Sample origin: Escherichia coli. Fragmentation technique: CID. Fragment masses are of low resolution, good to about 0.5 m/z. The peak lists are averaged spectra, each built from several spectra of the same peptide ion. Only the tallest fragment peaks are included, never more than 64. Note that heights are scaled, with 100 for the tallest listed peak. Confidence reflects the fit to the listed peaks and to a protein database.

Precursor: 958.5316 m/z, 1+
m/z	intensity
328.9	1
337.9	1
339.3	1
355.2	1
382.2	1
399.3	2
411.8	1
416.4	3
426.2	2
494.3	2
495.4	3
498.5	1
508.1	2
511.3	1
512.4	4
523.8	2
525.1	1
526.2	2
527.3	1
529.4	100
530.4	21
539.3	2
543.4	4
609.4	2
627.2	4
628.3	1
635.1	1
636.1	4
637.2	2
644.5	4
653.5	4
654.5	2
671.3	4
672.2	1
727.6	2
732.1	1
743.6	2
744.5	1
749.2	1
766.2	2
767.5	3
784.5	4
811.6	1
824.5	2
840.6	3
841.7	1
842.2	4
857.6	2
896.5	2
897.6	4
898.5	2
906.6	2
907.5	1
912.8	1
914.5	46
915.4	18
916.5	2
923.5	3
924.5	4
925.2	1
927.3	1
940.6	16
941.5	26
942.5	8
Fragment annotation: [(529.4, "y4"), (644.5, "y5 +D"), (857.6, "y7 +NV"), (940.6, "parent-H2O"), (941.5, "parent-NH3"), (530.4, "y4 isotope")]
Leading candidate: TNVDLQIR
Certainty: 0.99
Other candidates: n/a
Calculated mass: 957.5243 Da | Cleavages seen: 3 of 7 | Protein match: Biotin carboxylase (accC, P24182) | Residues the ladder does not order: N2-V3, L5-R8